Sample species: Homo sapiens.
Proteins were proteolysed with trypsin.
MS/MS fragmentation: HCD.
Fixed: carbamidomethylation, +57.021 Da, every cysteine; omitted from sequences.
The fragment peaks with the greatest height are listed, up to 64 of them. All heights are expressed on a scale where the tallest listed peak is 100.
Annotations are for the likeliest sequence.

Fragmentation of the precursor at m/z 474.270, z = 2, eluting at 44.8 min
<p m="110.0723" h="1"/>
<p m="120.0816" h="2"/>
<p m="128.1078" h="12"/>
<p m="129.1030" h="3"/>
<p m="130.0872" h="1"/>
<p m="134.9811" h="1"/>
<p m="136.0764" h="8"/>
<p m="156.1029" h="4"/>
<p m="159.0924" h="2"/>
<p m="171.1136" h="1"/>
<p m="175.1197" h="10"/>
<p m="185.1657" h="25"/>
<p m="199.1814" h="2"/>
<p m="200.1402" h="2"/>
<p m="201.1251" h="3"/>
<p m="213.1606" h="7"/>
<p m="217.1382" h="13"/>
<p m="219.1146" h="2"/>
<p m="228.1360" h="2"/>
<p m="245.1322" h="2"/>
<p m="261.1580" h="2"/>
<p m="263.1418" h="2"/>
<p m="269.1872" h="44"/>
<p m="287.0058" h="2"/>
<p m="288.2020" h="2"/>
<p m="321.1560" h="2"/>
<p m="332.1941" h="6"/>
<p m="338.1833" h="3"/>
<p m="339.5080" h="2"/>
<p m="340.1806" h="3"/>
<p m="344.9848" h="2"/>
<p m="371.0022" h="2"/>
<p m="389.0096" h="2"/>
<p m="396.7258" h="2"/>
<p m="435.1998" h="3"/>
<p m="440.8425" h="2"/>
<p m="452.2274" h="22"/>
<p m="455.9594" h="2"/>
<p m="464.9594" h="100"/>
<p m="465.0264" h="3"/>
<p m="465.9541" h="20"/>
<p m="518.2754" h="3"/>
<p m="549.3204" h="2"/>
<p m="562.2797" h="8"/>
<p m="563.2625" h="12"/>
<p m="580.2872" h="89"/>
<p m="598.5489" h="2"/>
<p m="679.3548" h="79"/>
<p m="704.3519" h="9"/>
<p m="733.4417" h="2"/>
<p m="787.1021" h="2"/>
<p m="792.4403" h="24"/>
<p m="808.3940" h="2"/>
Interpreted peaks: y1 175.1197, y2 338.1833, y3 452.2274, y4 580.2872, y5 679.3548, y5^2 340.1806, y6 792.4403, y6^2 396.7258, b1 156.1029, b2 269.1872, y2-17 321.1560, y3-17 435.1998, y4-18 562.2797, y4-17 563.2625, a1 128.1078, internal LV-28 185.1657, internal VQ-28 200.1402, internal LV 213.1606, internal VQ 228.1360, immonium Y 136.0764
Top candidate: (ac)-LLVQNYR
Confidence: confident
Modifications: acetylation on the N-terminus
Calculated monoisotopic mass: 946.5236 Da
Protein: Carbonic anhydrase 14 (CA14, Q9ULX7)
Position in protein: 258-264
Species: Homo sapiens
Stretches of unproven order: none